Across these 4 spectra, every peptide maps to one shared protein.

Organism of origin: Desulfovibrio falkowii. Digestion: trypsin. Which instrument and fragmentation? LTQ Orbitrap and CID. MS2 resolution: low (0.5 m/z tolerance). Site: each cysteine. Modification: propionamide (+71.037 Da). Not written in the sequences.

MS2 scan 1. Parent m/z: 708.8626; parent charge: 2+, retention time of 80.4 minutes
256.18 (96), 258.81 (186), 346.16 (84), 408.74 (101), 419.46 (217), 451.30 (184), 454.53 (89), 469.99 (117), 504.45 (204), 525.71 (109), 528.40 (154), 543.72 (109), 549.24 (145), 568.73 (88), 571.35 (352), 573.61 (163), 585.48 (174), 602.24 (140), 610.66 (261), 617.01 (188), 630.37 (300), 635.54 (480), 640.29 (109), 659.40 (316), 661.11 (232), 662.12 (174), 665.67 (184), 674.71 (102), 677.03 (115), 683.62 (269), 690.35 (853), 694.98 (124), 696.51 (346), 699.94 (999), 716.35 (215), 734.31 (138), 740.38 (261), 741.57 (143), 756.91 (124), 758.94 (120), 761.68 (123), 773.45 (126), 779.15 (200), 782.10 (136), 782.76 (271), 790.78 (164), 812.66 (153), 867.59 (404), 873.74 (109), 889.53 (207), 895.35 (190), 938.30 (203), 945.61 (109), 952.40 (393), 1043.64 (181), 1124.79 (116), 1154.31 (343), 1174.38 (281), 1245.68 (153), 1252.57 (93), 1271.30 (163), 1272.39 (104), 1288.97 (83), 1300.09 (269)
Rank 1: VYTTGIVGFTGCK [high, 99%]
Fragment matches: b(3)-H2O at 346.16, b(6) at 635.54, y(12) 2+ at 659.40, precursor-H2O 2+ at 699.94, b(7)-H2O at 716.35, b(7) at 734.31, b(8)-H2O at 773.45, y(7) at 782.10, y(8) at 895.35, b(9) at 938.30, y(9) at 952.40, y(11) at 1154.31, b(12)-H2O at 1252.57

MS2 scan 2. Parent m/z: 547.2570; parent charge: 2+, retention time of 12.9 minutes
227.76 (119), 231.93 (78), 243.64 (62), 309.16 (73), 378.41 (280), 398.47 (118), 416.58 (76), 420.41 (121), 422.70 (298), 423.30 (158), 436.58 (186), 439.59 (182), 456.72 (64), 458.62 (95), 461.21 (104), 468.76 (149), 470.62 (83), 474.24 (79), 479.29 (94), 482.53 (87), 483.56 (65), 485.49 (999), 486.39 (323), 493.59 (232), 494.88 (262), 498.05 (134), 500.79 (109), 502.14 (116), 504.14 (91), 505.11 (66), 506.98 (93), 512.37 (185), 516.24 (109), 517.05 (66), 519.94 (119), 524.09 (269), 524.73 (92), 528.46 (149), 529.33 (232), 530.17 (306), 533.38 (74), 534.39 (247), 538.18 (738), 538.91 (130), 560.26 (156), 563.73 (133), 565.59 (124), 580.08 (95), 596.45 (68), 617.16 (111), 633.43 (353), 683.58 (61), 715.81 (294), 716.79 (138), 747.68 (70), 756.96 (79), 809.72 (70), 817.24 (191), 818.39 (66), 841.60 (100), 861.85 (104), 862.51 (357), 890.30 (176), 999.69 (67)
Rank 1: GCTQVGVCGK [high, 99%]
Fragment matches: y(3) at 378.41, b(4) at 461.21, y(5) at 534.39, precursor-H2O 2+ at 538.18, b(5) at 560.26, b(6) at 617.16, y(6) at 633.43, y(8) at 862.51, b(8) at 890.30

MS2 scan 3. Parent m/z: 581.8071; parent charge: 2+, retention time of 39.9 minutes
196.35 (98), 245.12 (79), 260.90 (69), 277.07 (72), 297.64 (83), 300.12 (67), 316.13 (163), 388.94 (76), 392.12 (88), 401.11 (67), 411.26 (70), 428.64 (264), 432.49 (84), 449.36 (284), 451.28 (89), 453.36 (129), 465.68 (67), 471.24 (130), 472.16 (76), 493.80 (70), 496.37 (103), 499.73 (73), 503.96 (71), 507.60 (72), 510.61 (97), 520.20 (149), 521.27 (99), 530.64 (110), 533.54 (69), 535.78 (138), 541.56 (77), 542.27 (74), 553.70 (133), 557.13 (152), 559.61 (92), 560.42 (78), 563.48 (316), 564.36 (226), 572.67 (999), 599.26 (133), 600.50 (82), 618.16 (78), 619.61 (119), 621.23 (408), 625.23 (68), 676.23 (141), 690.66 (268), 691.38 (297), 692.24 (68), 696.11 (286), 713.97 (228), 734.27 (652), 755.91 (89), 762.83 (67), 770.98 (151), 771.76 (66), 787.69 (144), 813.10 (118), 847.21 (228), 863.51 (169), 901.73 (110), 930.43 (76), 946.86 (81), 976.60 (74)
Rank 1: DTVILTAGCAK [high, 99%]
Fragment matches: b(3) at 316.13, y(3) at 392.12, a(4) at 401.11, b(4)-H2O at 411.26, y(4) at 449.36, y(5) at 520.20, b(5) at 542.27, precursor-H2O 2+ at 572.67, y(6) at 621.23, b(6)-H2O at 625.23, y(7) at 734.27, y(8) at 847.21

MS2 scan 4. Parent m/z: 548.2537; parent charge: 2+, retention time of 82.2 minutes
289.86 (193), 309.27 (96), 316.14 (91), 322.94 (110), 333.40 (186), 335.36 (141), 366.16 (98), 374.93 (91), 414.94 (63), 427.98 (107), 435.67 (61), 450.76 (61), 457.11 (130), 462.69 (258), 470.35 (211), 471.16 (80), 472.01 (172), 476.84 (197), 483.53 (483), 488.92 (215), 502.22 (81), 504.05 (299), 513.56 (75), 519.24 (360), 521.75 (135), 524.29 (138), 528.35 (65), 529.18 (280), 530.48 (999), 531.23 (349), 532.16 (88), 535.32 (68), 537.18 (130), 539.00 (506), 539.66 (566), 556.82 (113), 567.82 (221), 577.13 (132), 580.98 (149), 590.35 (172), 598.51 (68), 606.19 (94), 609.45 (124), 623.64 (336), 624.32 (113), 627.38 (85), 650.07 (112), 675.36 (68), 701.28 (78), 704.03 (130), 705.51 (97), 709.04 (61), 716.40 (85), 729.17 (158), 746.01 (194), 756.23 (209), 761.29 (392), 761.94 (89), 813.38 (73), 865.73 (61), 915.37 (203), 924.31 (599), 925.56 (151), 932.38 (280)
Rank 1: GNYGNAWWK [high, 99%]
Fragment matches: y(2)-NH3 at 316.14, y(7) 2+ at 462.69, y(3)-NH3 at 502.22, y(3) at 519.24, precursor-H2O 2+ at 539.66, b(6) at 577.13, y(4) at 590.35, y(6) at 761.29, y(7) at 924.31, b(8)-NH3 at 932.38

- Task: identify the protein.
  Hydroxylamine reductase (hcp, A0ABQ0E562).

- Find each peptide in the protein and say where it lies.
  GCTQVGVCGK (18-27), GNYGNAWWK (283-291), VYTTGIVGFTGCK (321-333), DTVILTAGCAK (420-430).

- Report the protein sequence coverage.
  8% (43 of 545 residues).